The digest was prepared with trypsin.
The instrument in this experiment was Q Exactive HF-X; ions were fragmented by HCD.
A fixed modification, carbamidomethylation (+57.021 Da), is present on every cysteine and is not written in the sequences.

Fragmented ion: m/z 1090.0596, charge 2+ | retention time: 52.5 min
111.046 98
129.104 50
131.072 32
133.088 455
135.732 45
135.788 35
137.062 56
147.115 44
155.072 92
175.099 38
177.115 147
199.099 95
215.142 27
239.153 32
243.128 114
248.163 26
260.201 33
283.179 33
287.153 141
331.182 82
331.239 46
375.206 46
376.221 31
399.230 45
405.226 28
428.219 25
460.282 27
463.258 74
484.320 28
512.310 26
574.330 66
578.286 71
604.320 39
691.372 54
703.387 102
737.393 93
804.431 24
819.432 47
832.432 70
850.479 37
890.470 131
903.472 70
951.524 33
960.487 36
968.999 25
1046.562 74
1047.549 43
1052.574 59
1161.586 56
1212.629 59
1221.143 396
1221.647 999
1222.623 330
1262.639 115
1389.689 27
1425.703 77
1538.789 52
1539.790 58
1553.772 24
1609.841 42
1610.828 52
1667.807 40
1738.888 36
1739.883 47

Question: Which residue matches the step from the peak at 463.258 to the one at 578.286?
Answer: A difference of 115.028 is observed; it matches aspartate (D), residue mass 115.027.

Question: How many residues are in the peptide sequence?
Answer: 21 amino acid residues.

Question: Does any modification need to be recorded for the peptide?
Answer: Modifications to report: none.

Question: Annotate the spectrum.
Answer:
890.470,y9
1262.639,y13
737.393,b7-NH3
1425.703,y14
463.258,y5
1046.562,y11
578.286,y6
1161.586,y12
691.372,y7
129.104,y1-H2O
819.432,y8
399.230,b4
147.115,y1
1667.807,y16
960.487,y19-NH3++
376.221,y4
484.320,a5
215.142,a2
512.310,b5
248.163,y2
428.219,internal-AQLD
968.999,y19++
1553.772,y15

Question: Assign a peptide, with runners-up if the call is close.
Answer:
#1 LEVGLNQYTDGVAQLDSGATK: 0.99

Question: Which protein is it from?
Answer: YhgE/Pip domain-containing protein (MX635_09980, A0AAW8RAD5, Carnobacterium divergens), residues 224 to 244.

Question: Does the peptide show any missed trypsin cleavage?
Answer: There are none.

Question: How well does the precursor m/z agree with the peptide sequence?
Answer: The calculated m/z comes out at 1090.0475, for an error of +11.1 ppm.

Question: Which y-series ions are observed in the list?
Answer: y1, y2, y4, y5, y6, y7, y8, y9, y11, y12, y13, y14, y15, y16 and y19.